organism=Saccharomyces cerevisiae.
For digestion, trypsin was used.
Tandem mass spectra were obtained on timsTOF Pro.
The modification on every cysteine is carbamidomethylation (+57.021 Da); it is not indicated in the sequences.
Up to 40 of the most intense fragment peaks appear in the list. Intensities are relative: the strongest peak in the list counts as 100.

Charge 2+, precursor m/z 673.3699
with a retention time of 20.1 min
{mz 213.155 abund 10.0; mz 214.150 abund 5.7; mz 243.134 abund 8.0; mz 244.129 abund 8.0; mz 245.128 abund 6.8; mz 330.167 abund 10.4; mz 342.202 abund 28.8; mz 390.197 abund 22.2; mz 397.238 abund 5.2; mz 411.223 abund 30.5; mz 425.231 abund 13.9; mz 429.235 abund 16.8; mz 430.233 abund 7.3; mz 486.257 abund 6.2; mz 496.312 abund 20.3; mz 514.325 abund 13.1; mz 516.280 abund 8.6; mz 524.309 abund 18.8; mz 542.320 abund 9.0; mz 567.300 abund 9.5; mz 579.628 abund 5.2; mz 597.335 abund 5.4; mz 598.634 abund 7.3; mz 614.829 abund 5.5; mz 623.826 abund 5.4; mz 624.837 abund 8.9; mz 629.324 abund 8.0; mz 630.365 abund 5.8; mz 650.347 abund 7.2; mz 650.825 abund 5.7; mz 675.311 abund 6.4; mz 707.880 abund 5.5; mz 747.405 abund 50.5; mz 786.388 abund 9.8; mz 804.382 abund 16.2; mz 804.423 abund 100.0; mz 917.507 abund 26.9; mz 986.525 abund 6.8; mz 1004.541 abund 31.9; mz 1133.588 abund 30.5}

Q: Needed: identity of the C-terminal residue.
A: Lysine (K).

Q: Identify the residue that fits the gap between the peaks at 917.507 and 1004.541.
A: Here the gap is 87.034, a match for serine (S) with its residue mass of 87.032.

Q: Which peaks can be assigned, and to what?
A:
* 243.134 = int. LE
* 244.129 = y2-NH3
* 245.128 = int. PF
* 330.167 = int. LES
* 342.202 = b3
* 390.197 = y3
* 411.223 = b4-H2O
* 429.235 = b4
* 486.257 = y4-NH3
* 514.325 = a5
* 524.309 = b5-H2O
* 542.320 = b5
* 567.300 = y10^2
* 614.829 = y11-H2O^2
* 650.347 = y5
* 747.405 = y6
* 804.423 = y7
* 917.507 = y8
* 986.525 = y9-H2O
* 1004.541 = y9
* 1133.588 = y10

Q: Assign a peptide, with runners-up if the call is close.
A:
#1 VLESLGPFLENK (99%)

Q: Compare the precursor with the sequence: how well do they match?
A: -2.7 ppm, based on a calculated m/z of 673.3717.

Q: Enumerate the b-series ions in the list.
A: b3, b4 and b5.